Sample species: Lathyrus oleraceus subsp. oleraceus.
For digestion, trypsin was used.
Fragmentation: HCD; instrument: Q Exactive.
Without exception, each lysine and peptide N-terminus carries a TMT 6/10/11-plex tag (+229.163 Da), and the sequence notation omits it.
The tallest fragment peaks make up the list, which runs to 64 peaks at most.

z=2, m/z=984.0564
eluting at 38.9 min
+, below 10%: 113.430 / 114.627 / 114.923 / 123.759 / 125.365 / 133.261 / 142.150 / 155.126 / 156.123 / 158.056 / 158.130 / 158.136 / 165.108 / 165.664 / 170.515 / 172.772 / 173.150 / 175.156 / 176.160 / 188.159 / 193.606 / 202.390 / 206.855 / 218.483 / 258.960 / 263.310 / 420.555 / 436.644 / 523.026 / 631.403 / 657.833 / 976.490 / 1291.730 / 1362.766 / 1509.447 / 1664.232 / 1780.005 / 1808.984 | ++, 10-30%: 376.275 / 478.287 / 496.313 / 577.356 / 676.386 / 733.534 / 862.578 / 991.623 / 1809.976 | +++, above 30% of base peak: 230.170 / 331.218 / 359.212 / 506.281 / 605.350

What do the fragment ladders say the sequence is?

The neutral mass calculated from the precursor m/z 984.0564 and charge 2+ is 1966.098 Da.

y ladder (C-terminus first), start = water + proton (19.018):
y1 376.275: +357.257 = K(+229.16)
y2 733.534: +357.259 = K(+229.16)
y3 862.578: +129.044 = E
y4 991.623: +129.045 = E
y ion 1291.730: +300.107 = a gap (could be H + Y, or N + W, in either order)
y ion 1362.766: +71.036 = A
Remaining mass between the last y ion and MH+: 604.34 = a gap of unknown composition

The b series is read from the N-terminus and starts from a proton (1.007):
b1 359.212: +358.205 = E with the terminal +229.16
b2 506.281: +147.069 = F
b3 605.350: +99.069 = V
b4 676.386: +71.036 = A
b ion 976.490: +300.104 = a gap (could be H + Y, or N + W, in either order)

Combined: EFVA{300.104}EEKK. These steps give only the mass of each gap.

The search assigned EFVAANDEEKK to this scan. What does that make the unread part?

AND weighs 300.107, for the gap of 300.104.
Total: 1966.098 Da calculated, 1966.098 Da from the precursor.

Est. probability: 99%
Ions assigned:
| m/z | ion |
|---|---|
| 230.170 | whole tag |
| 359.212 | b1 |
| 506.281 | b2 |
| 331.218 | a1 |
| 605.350 | b3 |
| 478.287 | a2 |
| 676.386 | b4 |
| 376.275 | y1 |
| 577.356 | a3 |
| 733.534 | y2 |
| 862.578 | y3 |
| 991.623 | y4 |
| 1362.766 | y8 |
| 976.490 | b7 |
| 1291.730 | y7 |